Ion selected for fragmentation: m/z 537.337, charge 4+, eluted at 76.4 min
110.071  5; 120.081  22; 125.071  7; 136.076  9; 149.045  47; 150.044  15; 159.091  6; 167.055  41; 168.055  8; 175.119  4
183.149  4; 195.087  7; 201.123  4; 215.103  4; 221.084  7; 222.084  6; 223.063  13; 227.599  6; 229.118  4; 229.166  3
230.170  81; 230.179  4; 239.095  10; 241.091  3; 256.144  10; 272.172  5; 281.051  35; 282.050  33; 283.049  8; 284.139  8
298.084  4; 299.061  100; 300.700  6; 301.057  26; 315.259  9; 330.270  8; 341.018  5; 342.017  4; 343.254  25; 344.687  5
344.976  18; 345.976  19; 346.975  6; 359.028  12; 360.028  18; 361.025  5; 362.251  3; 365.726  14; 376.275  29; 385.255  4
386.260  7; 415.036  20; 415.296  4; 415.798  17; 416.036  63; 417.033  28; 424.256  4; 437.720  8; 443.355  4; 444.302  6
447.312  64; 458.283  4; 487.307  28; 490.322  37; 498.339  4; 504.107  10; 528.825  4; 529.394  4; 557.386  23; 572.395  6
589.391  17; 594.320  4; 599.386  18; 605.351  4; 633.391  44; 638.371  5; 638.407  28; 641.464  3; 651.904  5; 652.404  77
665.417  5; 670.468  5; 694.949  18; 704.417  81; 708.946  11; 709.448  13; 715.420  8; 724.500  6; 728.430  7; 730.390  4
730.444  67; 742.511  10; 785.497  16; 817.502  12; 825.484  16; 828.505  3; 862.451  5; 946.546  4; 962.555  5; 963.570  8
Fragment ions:
y_1: 376.28
y_2: 447.31
y_3: 633.39
y_4: 730.44
y_4²⁺: 365.73
y_7²⁺: 665.42
b_1: 343.25
b_2: 490.32
b_3: 589.39
b_4: 704.42
b_5: 817.50
b_6: 946.55
b_7²⁺: 652.40
b_8²⁺: 708.95
a_1: 315.26
internal DIEK[+229.1629]: 715.42
imm. F: 120.08
imm. W: 159.09
tag ion: 230.17
b_8²⁺+i: 709.45
ID: [+229.1629]-IFVDIEK[+229.1629]LPWAK[+229.1629], very strong
Mods: a TMT 6/10/11-plex tag on the N-terminus, a TMT 6/10/11-plex tag on K7 and a TMT 6/10/11-plex tag on K12
Protein match: Glycogen phosphorylase, liver form (Pygl, Q9ET01)
Protein's organism: Mus musculus
Residues whose order the peaks leave open: none

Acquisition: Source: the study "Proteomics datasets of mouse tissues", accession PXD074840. Sample species: Mus musculus. The proteins underwent trypsin digestion. The instrument in this experiment was Orbitrap Exploris 240; ions were fragmented by HCD.